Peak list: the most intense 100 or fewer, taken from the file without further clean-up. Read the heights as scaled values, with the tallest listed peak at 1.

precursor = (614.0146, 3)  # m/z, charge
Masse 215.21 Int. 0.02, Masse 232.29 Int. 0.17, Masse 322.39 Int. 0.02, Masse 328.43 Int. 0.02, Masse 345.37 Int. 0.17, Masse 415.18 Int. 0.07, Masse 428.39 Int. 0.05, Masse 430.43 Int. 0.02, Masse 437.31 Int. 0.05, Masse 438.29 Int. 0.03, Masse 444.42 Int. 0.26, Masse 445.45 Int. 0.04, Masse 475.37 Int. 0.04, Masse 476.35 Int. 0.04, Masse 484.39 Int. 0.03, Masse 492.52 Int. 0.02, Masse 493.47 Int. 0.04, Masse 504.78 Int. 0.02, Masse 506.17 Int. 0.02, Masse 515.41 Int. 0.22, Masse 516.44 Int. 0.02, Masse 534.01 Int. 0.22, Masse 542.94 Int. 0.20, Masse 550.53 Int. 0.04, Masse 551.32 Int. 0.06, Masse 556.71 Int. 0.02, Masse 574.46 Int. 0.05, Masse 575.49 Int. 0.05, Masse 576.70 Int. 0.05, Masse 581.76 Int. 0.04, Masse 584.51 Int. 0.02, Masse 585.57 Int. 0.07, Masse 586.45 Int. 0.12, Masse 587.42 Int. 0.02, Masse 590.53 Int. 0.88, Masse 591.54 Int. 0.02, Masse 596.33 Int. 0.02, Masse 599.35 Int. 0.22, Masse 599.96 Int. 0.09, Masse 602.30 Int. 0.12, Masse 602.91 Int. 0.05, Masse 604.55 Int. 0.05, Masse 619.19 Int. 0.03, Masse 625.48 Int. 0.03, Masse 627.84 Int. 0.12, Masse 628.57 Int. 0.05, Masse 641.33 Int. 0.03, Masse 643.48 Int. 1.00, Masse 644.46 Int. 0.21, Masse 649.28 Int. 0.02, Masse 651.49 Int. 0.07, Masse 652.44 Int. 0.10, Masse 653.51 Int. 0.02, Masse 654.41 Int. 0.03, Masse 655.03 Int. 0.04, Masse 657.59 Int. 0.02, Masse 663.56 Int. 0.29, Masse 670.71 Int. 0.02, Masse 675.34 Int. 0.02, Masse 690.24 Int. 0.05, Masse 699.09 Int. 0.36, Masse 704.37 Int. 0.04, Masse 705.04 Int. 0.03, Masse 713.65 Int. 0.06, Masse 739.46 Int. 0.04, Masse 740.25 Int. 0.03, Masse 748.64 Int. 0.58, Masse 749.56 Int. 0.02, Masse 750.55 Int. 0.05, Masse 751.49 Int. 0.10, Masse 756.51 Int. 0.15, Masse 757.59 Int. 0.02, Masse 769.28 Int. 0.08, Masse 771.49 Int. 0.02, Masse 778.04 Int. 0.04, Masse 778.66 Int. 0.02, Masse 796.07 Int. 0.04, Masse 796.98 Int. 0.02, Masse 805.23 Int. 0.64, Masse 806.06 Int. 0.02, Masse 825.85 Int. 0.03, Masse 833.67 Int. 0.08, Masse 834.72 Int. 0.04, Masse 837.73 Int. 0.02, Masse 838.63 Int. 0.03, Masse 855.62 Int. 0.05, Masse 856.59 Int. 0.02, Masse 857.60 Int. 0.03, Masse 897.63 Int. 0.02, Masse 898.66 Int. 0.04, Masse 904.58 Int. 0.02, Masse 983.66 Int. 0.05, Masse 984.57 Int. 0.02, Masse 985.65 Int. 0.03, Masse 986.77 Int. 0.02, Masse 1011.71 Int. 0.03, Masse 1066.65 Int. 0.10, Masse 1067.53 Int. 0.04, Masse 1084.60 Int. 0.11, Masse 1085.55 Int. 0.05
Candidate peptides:
  ATIEGGNIVQTLGAAVLGR	99%
PTMs: none | Molecular formula: C79H138N24O26 | Mass error: +0.3 ppm | Intensity explained: 71% | Bonds covered: 10 of 18 | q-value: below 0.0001
Annotated peaks: 232.29: y2, 345.37: y3, 444.42: y4, 515.41: y5, 586.45: y6, 643.48: y7, 857.60: y9, 985.65: y10, 493.47: y10++, 778.04: y16++, 855.62: b9, 983.66: b10, 1084.60: b11, 627.84: b13++, 663.56: b14++, 699.09: b15++, 748.64: b16++, 805.23: b17++, 1066.65: b11-H2O, 534.01: b11-H2O++ or y11-H2O++, 542.94: y11++ or b11++, 590.53: b12-H2O++ or y12-H2O++, 599.35: b12++ or y12++, 756.51: y8 or b8, 445.45: y4 13C, 516.44: y5 13C, 587.42: y6 13C, 644.46: y7 13C, 856.59: b9 13C, 984.57: b10 13C, 986.77: y10 13C, 1067.53: b11-H2O 13C, 1085.55: b11 13C

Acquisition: The study covers Bathymodiolus thermophilus and Bathymodiolus azoricus. Sample conditions: material: gill tissue. Proteins were cut into peptides with trypsin. The fragment scans are low resolution (about ±0.5 m/z).